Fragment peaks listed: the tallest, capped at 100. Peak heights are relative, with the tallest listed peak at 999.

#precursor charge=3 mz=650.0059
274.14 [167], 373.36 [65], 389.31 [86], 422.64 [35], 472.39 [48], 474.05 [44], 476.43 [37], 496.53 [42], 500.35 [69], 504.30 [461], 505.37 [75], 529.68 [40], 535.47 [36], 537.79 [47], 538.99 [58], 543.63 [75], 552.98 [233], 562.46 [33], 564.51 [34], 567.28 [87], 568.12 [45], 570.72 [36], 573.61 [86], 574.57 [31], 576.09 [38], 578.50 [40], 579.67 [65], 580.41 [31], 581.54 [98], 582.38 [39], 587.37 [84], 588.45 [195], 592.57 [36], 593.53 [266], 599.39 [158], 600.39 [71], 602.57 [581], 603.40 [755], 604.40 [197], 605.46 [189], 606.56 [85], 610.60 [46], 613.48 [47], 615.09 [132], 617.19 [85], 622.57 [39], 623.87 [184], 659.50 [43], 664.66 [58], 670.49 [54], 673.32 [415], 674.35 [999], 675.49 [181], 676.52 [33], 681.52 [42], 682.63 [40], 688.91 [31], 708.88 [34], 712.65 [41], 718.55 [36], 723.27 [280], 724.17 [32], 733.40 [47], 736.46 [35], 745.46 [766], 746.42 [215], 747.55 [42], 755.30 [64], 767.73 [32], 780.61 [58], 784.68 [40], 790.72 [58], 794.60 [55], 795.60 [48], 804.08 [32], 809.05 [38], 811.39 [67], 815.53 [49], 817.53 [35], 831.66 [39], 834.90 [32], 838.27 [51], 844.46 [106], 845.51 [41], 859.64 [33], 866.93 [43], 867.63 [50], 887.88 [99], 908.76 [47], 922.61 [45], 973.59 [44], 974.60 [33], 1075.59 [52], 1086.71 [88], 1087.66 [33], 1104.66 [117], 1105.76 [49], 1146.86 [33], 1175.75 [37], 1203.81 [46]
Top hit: ESQFLKEELVAAVDDVR
Est. probability: 99%
Theoretical neutral mass: 1946.9949 Da
Precursor mass error: +0.5 ppm
Matched intensity: 61%
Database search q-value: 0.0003
Measured neutral mass: 1946.996 Da
Order not shown by the fragments: E1-K6, E8-L9
Fragment ions: [(674.35, "y6"), (745.46, "y7"), (603.40, "y5"), (602.57, "b10++"), (504.30, "y4"), (673.32, "b12++"), (723.27, "b13++"), (593.53, "b10-H2O++"), (552.98, "b9++"), (746.42, "y7 isotope"), (604.40, "y5 isotope"), (675.49, "y6 isotope"), (274.14, "y2"), (599.39, "y11-H2O++"), (1104.66, "b9"), (844.46, "y8 or b7-H2O"), (887.88, "b16++"), (1086.71, "y10"), (389.31, "y3"), (587.37, "b5-H2O"), (505.37, "y4 isotope"), (1105.76, "b9 isotope"), (733.40, "b6"), (1087.66, "y10 isotope")]

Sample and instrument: Species of origin: Rattus norvegicus. Recorded for this sample: material: brain membranes; extract: affinity purified protein complexes, in-gel tryptic digest. The protease here was trypsin. Spectra from LTQ Orbitrap Elite. Fragments were measured at unit resolution, so match them within 0.5 m/z.